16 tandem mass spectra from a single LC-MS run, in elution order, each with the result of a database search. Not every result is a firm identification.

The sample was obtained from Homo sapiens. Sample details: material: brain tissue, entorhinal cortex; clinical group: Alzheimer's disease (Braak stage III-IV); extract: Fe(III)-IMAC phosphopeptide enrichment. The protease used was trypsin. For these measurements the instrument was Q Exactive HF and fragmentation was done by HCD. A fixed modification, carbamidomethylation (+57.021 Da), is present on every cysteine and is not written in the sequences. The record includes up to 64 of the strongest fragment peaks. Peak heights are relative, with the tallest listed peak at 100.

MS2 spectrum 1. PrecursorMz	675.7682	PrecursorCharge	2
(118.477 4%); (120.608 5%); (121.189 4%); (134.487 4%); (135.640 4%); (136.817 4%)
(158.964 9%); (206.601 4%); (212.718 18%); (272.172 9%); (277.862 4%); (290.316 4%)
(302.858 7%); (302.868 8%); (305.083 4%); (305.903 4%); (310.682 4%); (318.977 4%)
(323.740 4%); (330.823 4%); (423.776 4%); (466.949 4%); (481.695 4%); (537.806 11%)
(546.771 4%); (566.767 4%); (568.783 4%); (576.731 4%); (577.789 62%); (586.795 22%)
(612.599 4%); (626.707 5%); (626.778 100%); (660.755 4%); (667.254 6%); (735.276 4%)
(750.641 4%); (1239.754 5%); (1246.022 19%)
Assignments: no ion series assigned
Assignment: no reliable match

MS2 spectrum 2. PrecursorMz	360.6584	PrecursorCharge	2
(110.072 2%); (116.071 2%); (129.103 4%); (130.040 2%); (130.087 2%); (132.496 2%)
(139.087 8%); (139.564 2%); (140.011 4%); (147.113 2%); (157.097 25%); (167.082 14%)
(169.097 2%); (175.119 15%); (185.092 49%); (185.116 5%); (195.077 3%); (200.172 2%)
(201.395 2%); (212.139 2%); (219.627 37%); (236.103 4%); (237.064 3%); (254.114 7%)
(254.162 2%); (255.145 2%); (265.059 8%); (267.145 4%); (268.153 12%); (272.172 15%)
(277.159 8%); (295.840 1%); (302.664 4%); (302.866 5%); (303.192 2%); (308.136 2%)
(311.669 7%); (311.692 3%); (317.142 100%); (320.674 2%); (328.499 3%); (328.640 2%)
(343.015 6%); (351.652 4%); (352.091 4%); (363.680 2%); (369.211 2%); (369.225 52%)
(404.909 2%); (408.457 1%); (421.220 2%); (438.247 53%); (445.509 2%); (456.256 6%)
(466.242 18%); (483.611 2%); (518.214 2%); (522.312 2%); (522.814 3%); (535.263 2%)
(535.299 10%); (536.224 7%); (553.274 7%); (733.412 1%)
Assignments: no ion series assigned
Assignment: no reliable match

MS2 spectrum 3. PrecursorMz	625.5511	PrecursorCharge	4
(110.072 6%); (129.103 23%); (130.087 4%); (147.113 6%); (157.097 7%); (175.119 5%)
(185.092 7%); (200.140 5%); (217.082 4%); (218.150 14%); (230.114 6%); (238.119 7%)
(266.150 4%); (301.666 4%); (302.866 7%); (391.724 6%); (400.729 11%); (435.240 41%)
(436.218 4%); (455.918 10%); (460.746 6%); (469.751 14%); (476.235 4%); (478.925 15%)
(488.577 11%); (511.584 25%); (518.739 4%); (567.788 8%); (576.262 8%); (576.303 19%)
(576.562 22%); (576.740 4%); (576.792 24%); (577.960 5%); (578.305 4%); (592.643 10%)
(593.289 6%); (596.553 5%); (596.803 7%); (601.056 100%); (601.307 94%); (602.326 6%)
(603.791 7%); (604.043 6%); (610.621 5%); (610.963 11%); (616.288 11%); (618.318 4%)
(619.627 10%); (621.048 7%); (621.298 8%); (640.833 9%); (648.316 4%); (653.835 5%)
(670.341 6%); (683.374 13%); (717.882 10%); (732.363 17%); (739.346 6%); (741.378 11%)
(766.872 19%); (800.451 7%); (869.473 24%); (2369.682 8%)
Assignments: no ion series assigned
Assignment: not identified

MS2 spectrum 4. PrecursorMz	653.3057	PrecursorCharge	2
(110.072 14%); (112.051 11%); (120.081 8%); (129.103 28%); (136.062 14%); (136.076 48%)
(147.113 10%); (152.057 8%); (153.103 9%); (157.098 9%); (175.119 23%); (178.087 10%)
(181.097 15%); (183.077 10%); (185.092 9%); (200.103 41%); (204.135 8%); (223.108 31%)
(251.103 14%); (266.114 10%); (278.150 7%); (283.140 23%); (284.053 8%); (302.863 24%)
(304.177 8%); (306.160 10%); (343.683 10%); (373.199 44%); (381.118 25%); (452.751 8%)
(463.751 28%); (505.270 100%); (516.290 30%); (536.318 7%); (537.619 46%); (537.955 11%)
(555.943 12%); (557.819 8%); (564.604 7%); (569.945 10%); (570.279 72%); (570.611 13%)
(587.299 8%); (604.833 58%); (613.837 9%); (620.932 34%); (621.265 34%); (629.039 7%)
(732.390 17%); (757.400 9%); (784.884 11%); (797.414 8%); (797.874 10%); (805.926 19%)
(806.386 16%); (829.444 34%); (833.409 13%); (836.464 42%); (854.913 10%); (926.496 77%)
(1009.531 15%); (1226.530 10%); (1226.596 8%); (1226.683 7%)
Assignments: no ion series assigned
Assignment: none found

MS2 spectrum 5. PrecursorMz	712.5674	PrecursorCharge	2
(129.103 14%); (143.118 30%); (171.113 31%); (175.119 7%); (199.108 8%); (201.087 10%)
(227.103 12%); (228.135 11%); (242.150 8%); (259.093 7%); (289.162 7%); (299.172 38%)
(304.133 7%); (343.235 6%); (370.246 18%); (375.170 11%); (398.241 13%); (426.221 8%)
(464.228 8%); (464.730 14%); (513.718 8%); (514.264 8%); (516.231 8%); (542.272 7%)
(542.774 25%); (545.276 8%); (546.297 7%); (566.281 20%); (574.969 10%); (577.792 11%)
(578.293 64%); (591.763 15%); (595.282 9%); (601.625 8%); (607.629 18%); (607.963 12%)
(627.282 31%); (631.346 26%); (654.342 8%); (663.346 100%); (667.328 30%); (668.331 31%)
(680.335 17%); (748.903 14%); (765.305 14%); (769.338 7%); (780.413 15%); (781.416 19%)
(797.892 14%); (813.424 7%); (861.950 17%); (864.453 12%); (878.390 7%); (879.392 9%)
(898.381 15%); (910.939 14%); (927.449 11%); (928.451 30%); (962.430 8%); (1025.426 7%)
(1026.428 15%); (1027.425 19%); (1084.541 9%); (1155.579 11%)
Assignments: no ion series assigned
Assignment: no confident match

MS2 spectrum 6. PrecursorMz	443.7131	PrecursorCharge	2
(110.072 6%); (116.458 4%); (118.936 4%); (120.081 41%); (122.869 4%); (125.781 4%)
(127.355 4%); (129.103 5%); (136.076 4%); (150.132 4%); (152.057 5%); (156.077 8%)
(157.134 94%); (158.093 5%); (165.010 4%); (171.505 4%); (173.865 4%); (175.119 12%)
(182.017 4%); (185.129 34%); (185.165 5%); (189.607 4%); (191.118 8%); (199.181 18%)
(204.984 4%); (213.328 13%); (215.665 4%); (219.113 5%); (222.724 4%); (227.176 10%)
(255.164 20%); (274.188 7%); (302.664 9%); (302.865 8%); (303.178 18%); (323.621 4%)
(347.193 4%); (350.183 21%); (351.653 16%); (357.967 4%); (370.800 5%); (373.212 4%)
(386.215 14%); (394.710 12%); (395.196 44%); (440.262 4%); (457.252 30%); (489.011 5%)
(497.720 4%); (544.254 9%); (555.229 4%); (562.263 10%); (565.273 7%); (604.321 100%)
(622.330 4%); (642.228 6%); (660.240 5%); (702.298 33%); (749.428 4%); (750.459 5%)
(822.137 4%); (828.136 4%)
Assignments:
y1: 175.119
y2: 303.178
y4: 555.229
y5: 702.298
y5++: 351.653
b2: 185.129
y1-NH3: 158.093
y3-H3PO4: 386.215
y4-H3PO4: 457.252
y5-H3PO4: 604.321
y5-H3PO4++: 302.664
a2: 157.134
internal-FA-CO: 191.118
internal-FA: 219.113
imm F: 120.081
Assignment: AIFAT(+79.97)QR (tentative) / ALFAT(+79.97)QR (tentative)
I/L variants: identical fragment masses.

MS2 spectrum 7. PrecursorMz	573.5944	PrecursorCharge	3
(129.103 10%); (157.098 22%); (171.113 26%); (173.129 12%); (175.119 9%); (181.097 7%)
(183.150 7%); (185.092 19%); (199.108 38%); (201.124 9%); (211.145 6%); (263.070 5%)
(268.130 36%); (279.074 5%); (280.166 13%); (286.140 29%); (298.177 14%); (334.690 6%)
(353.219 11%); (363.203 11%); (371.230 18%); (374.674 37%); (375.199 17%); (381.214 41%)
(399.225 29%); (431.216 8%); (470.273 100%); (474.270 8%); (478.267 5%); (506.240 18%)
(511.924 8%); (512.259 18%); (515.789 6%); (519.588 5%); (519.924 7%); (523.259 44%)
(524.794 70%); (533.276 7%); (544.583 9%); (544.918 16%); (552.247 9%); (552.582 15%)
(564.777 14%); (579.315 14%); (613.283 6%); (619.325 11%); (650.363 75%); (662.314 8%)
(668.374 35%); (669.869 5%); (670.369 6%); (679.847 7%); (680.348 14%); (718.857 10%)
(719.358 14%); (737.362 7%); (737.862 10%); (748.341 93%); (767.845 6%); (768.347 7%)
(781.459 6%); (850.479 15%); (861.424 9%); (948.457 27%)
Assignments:
y13++: 767.845
y14+++: 544.583
b2: 185.092
b3: 298.177
b7: 668.374
y1-H2O: 129.103
y12-H3PO4++: 662.314
y13-H3PO4++: 718.857
b3-H2O: 280.166
b7-H2O: 650.363
a2: 157.098
y14+++ iso1: 544.918
y13-H3PO4++ iso1: 719.358
y13++ iso1: 768.347
Assignment: SPLVSPSKS(+79.97)LEEGT(+79.97)K (doubtful) / SPLVSPS(+79.97)KSLEEGT(+79.97)K (doubtful) / SPLVSPS(+79.97)KS(+79.97)LEEGTK (doubtful) / SPLVS(+79.97)PSKS(+79.97)LEEGTK (doubtful)
The peaks do not settle the modification site.

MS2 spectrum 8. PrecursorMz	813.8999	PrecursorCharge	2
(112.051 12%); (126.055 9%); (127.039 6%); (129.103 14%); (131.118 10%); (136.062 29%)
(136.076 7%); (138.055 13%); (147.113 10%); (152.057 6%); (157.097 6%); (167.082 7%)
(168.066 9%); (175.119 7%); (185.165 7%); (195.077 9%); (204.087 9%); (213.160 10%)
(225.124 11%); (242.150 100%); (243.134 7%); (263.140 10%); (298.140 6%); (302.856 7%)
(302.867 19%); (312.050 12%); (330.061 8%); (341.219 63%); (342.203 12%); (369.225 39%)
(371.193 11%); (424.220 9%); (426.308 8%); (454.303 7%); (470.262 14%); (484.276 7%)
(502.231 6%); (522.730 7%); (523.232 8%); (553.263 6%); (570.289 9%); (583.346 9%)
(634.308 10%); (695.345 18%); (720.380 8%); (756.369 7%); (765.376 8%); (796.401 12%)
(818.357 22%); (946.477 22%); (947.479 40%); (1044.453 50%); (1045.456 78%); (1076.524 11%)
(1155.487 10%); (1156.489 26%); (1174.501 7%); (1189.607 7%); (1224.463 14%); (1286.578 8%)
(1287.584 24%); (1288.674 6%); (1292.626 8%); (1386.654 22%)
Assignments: no ion series assigned
Assignment: unknown

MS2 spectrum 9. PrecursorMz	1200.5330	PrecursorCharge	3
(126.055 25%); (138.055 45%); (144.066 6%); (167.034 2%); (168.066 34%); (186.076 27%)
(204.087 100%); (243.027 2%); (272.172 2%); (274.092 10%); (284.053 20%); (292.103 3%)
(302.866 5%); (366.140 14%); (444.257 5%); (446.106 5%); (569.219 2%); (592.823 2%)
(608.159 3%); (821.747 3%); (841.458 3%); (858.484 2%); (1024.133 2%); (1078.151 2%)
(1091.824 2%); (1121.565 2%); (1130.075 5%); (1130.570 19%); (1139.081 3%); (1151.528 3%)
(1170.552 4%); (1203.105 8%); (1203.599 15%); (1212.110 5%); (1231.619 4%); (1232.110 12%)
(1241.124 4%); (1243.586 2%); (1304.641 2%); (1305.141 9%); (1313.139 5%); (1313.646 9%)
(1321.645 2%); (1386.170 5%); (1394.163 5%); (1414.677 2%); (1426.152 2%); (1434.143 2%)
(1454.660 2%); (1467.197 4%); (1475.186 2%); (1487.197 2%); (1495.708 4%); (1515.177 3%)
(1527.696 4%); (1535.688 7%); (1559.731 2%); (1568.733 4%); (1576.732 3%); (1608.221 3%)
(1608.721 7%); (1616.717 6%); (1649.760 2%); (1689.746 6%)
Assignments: no ion series assigned
Assignment: unassigned

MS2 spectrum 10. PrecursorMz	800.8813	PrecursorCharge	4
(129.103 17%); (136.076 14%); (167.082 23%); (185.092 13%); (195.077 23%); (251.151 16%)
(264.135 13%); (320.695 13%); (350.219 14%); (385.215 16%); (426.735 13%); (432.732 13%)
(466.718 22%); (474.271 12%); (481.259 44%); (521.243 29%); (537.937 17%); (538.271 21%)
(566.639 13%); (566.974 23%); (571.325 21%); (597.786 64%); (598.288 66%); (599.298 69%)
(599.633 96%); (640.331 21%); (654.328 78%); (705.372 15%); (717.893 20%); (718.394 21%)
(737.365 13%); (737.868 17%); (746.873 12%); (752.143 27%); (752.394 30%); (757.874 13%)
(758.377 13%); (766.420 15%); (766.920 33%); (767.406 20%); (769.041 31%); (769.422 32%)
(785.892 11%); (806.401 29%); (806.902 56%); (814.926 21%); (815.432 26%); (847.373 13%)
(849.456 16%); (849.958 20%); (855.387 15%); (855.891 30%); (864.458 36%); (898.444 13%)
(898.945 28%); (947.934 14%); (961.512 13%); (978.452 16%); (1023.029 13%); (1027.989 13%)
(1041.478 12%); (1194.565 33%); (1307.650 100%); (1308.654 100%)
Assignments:
y7: 767.406
y8: 864.458
y8++: 432.732
y9: 961.512
y9++: 481.259
b10: 1194.565
b10++: 597.786
b11: 1307.650
b11++: 654.328
y1-H2O: 129.103
y14-H3PO4++: 717.893
y14-H2O++: 757.874
y15-H3PO4++: 766.420
y15-H2O++: 806.401
y17-H3PO4++: 898.444
b13-H3PO4++: 737.365
b14-H3PO4++: 785.892
b18-H2O++: 1027.989
b10++ iso1: 598.288
y14-H3PO4++ iso1: 718.394
b13-H3PO4++ iso1: 737.868
y14-H2O++ iso1: 758.377
y15-H2O++ iso1: 806.902
b11 iso1: 1308.654
Assignment: VKEVHDELEDLPS(+79.97)PPPPLS(+79.97)PPPTTSPHK (fairly confident)
Molecular formula: C137H216N34O50P2; Calculated mass: 3199.4880 Da; Mass error: +2.5 ppm

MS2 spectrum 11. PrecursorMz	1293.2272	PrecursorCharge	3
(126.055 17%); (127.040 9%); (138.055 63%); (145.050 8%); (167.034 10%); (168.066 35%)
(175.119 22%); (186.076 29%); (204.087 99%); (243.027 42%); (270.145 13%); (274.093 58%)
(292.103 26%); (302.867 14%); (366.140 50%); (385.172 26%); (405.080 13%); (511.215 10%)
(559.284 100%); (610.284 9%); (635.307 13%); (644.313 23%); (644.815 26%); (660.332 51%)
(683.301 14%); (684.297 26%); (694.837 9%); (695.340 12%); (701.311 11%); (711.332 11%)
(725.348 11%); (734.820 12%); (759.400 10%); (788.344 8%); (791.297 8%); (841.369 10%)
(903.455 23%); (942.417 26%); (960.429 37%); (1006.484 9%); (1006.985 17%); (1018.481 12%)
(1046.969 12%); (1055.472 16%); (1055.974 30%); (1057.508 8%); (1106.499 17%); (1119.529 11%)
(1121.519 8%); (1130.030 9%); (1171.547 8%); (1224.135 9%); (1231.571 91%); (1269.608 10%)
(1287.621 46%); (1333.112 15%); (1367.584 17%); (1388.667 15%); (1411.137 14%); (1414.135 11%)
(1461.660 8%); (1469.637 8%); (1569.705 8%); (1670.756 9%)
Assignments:
y1: 175.119
y5: 559.284
y6: 660.332
y7: 759.400
y9: 903.455
y10: 1018.481
y11: 1119.529
y13: 1287.621
y13++: 644.313
y14: 1388.667
y14++: 694.837
y21++: 1055.472
b8: 701.311
b9: 788.344
b11: 960.429
y13-H2O: 1269.608
y13-H2O++: 635.307
y21-H3PO4++: 1006.484
b8-H2O: 683.301
b10-H2O: 841.369
b11-H2O: 942.417
b18-H2O: 1569.705
b19-H3PO4: 1670.756
internal-ATP: 270.145
internal-PATD: 385.172
y13++ iso1: 644.815
y14++ iso1: 695.340
y21-H3PO4++ iso1: 1006.985
y21++ iso1: 1055.974
Assignment: SATPATDGSATPATDGSVT(+79.97)PATDGS(+79.97)ITPATDGSVTPATDR (doubtful) / SATPATDGSATPATDGS(+79.97)VTPATDGS(+79.97)ITPATDGSVTPATDR (doubtful) / SATPATDGSATPAT(+79.97)DGSVTPATDGS(+79.97)ITPATDGSVTPATDR (doubtful) / SATPATDGSATPATDGSVT(+79.97)PAT(+79.97)DGSITPATDGSVTPATDR (doubtful)
The peaks do not settle the modification site.

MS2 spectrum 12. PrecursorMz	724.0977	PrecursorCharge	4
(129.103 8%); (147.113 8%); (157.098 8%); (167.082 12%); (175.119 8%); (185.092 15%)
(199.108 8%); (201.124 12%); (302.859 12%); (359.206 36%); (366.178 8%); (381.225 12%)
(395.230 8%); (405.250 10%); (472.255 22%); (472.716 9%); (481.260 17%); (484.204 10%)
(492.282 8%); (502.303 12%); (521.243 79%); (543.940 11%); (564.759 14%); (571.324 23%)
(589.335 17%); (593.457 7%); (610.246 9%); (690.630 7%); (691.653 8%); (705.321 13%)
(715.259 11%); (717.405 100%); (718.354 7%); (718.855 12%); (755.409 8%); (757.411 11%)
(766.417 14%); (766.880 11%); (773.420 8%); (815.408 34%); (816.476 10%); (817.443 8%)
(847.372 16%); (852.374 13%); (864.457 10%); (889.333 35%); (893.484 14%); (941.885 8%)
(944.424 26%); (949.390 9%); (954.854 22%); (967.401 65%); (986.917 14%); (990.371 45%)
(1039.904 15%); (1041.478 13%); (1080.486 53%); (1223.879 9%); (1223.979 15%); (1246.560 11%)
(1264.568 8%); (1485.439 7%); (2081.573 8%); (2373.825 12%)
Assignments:
y1: 147.113
y3: 381.225
y7: 847.372
y8: 944.424
y8++: 472.716
y9: 1041.478
y9++: 521.243
y10++: 564.759
y13++: 718.354
y14++: 766.880
y15++: 815.408
y15+++: 543.940
b3: 366.178
b5: 610.246
b7: 852.374
b8: 967.401
b8++: 484.204
b9: 1080.486
b11: 1264.568
y1-H2O: 129.103
y9-H3PO4++: 472.255
y15-H3PO4++: 766.417
b6-H2O: 705.321
b8-H2O: 949.390
b11-H2O: 1246.560
a2: 201.124
internal-PS-CO: 157.098
internal-PS-H2O: 167.082
internal-PS: 185.092
internal-PT: 199.108
internal-LPSP: 395.230
internal-PPPL: 405.250
internal-PPPLS: 492.282
internal-PPPPL: 502.303
internal-PPPPLS: 589.335
y13++ iso1: 718.855
Assignment: EVHDELEDLPSPPPPLSPPPTTS(+79.97)PHK (leaning) / EVHDELEDLPSPPPPLSPPPTT(+79.97)SPHK (doubtful) / EVHDELEDLPSPPPPLSPPPT(+79.97)TSPHK (doubtful)
The peaks do not settle the modification site.

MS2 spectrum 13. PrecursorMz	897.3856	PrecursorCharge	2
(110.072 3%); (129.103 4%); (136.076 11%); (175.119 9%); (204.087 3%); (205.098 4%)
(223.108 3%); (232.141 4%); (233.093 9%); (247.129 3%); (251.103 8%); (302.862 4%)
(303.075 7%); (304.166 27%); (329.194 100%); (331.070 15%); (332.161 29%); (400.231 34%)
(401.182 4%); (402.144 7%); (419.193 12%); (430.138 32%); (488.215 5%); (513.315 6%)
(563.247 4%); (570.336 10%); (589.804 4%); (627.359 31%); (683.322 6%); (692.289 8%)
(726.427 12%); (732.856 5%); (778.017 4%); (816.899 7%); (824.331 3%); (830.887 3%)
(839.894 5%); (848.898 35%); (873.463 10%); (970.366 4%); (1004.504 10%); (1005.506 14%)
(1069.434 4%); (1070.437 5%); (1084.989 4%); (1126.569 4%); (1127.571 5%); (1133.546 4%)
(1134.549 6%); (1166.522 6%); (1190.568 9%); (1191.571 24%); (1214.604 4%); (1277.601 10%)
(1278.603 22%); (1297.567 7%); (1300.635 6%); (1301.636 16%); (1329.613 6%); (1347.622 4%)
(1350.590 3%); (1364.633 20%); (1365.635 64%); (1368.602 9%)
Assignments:
y1: 175.119
y2: 232.141
y3: 329.194
y4: 400.231
y5: 513.315
y6: 570.336
y7: 627.359
y8: 726.427
y9: 873.463
y10: 1004.504
y11: 1133.546
y12: 1190.568
y13: 1277.601
y14: 1364.633
b2: 331.070
b3: 430.138
y12-CH4SO: 1126.569
y14-CH4SO: 1300.635
b2-H3PO4: 233.093
b3-H3PO4: 332.161
b4-H3PO4: 419.193
b6-H3PO4: 563.247
b7-H3PO4: 692.289
b9-H3PO4: 970.366
b10-H3PO4: 1069.434
a2: 303.075
a3: 402.144
imm Y: 136.076
b10-H3PO4 iso1: 1070.437
y12-CH4SO iso1: 1127.571
Assignment: S(+79.97)YVSSGEMM(+15.99)VGGLAPGR (fairly confident)
Molecular formula: C71H117N20O28PS2; Calculated mass: 1792.7525 Da; Mass error: +2.3 ppm

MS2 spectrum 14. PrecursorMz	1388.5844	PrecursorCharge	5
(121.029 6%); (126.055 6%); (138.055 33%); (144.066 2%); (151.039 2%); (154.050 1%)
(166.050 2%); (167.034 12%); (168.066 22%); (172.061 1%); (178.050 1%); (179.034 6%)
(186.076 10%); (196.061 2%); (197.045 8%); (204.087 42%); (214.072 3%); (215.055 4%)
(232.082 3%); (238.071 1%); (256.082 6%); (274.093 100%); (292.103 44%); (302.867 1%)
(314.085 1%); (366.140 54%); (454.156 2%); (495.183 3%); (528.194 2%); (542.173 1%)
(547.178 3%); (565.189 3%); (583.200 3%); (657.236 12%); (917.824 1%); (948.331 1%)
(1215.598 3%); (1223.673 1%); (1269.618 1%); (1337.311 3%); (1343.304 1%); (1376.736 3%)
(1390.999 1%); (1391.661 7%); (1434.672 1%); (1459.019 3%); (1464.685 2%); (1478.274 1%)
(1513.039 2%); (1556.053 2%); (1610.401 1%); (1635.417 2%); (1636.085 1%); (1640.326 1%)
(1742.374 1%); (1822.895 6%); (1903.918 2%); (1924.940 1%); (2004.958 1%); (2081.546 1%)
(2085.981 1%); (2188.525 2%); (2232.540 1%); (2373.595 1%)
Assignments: no ion series assigned
Assignment: unidentified

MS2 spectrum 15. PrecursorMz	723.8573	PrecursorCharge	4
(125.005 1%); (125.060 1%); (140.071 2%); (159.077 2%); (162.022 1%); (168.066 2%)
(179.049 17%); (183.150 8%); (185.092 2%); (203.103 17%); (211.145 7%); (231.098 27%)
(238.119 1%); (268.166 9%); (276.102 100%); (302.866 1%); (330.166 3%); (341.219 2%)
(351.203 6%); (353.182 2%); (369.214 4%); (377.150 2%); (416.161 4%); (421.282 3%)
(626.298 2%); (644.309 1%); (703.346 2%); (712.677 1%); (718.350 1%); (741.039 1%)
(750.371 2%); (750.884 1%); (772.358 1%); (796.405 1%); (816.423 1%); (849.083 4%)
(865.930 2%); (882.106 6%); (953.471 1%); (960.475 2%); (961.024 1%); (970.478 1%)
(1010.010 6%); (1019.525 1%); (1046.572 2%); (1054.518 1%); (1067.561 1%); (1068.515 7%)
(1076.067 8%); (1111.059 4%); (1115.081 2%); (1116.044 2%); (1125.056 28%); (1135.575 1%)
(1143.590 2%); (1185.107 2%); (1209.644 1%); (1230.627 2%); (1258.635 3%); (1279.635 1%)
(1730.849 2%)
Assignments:
y1: 179.049
y2: 276.102
y3: 377.150
y6: 644.309
b2: 231.098
b3: 330.166
b11: 1279.635
b18++: 1068.515
b18+++: 712.677
b19++: 1125.056
b19+++: 750.371
b22++: 1258.635
y4-H2O: 416.161
y6-H2O: 626.298
y10-H2O: 1046.572
b15-H3PO4: 1730.849
b15-H3PO4++: 865.930
b18-H3PO4++: 1019.525
b19-H3PO4++: 1076.067
b19-H2O++: 1116.044
b22-H3PO4++: 1209.644
a2: 203.103
internal-GT: 159.077
internal-PL-CO: 183.150
internal-PL: 211.145
internal-PLG: 268.166
internal-PLGT: 369.214
internal-PPLL: 421.282
Assignment: TEVSSSIYFHKPRES(+79.97)PPLLPLGTPC (leaning)

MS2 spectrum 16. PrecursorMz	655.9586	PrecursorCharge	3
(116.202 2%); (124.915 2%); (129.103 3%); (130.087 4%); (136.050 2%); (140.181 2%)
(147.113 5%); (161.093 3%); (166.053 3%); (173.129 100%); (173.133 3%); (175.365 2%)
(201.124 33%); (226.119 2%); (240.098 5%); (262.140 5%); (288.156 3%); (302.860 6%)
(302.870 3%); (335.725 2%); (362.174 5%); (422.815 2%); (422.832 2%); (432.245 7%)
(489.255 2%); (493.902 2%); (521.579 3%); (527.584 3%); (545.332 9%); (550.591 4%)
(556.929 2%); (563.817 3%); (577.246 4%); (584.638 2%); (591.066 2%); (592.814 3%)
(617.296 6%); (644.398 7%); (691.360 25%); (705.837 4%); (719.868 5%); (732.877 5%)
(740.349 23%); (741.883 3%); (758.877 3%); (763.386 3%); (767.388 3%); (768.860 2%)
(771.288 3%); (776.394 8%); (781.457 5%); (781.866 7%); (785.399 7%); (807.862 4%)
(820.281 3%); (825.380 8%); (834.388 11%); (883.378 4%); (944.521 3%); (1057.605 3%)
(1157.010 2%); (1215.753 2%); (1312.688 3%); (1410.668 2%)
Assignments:
y1: 147.113
y2: 262.140
y4: 432.245
y5: 545.332
y6: 644.398
y7: 781.457
y8: 944.521
y9: 1057.605
y12: 1410.668
y12++: 705.837
y15++: 883.378
b2: 201.124
b3: 288.156
y1-H2O: 129.103
y1-NH3: 130.087
y10-H3PO4++: 563.817
y12-H3PO4: 1312.688
y13-H3PO4++: 740.349
y15-H3PO4++: 834.388
a2: 173.129
Assignment: SLSTS(+79.97)GES(+79.97)LYHVLGLDK (fairly confident)
Molecular formula: C79H130N20O34P2; Calculated mass: 1964.8534 Da; Mass error: +0.3 ppm